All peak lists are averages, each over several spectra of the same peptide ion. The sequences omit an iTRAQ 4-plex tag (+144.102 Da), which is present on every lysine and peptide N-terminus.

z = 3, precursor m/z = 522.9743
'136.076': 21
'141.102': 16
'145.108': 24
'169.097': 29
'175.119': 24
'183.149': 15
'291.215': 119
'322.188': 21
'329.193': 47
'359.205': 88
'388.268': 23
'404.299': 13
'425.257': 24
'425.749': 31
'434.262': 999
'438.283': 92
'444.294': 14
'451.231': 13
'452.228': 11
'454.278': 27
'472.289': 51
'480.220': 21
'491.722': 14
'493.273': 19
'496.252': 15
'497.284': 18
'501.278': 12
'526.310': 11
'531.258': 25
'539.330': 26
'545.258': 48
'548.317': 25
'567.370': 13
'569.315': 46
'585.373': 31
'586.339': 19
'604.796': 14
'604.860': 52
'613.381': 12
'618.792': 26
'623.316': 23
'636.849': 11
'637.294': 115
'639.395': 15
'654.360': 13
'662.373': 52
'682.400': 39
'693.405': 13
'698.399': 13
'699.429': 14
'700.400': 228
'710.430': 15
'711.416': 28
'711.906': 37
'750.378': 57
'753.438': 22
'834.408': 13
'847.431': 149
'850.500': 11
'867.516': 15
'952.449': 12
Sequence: VDILDPAITRPGR
How sure: 99%
PTMs: only the fixed ones
Share of listed intensity explained: 62%
Backbone bonds with an ion: 9 of 12
Matched peaks: y1 (175.12) | y3 (329.19) | y5 (586.34) | y6 (699.43) | y8 (867.52) | y8++ (434.26) | y10++ (548.32) | y11++ (604.86) | y12++ (662.37) | b2 (359.21) | b3 (472.29) | b4 (585.37) | b5 (700.40) | y5-NH3 (569.32) | y7-NH3 (753.44) | y8-H2O++ (425.26) | y8-NH3++ (425.75) | b3-H2O (454.28) | a3 (444.29) | int(PA-CO) (141.10) | int(PA) (169.10) | int(PAITR) (539.33) | intact tag (145.11)

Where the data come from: Origin (species): Plasmodium falciparum. Ion dissociation was performed by HCD.